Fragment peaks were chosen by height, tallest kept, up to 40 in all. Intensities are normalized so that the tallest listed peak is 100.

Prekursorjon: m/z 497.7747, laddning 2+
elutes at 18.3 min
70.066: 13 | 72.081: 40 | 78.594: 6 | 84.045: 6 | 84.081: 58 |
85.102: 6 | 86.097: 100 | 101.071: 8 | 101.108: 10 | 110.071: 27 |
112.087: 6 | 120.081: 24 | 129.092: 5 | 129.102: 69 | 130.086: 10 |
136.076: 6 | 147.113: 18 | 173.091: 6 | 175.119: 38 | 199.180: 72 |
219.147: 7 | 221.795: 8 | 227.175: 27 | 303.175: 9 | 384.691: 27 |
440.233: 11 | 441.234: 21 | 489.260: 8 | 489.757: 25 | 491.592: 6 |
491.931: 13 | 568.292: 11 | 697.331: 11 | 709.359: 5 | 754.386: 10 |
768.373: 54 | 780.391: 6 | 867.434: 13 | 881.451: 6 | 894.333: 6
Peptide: LLAEQHQR
Estimated confidence: 0.99
PTMs: none
Formula: C42H71N15O13
Theoretical neutral mass: 993.5356 Da
Precursor error: -0.7 ppm
Explained intensity: 54%
Source protein: SWI/SNF-related matrix-associated actin-dependent regulator of chromatin subfamily A-like protein 1 (SMARCAL1, Q9NZC9)
Position in protein: 28-35
Species: Homo sapiens
Precursor neutral mass: 993.535 Da
Order not fixed by the main ion series: none
Peak identities: 86.097 is imm. L/I; 199.180 is a2; 768.373 is y6; 175.119 is y1; 227.175 is b2; 110.071 is imm. H; 384.691 is y6 2+; 441.234 is y7 2+; 568.292 is y4; 697.331 is y5; 440.233 is y3; 303.175 is y2; 489.260 is precursor-NH3 2+; 101.071 is imm. Q; 112.087 is imm. R-NH3; 881.451 is y7; 84.045 is imm. E-H2O

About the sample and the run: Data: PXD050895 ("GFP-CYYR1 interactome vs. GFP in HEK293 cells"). The material is from Homo sapiens. Conditions of this sample: strain: HEK293; material: cell lysate; extract: GFP-Trap affinity pull-down. Protease: trypsin. Fragmentation: HCD; instrument: Q Exactive HF-X.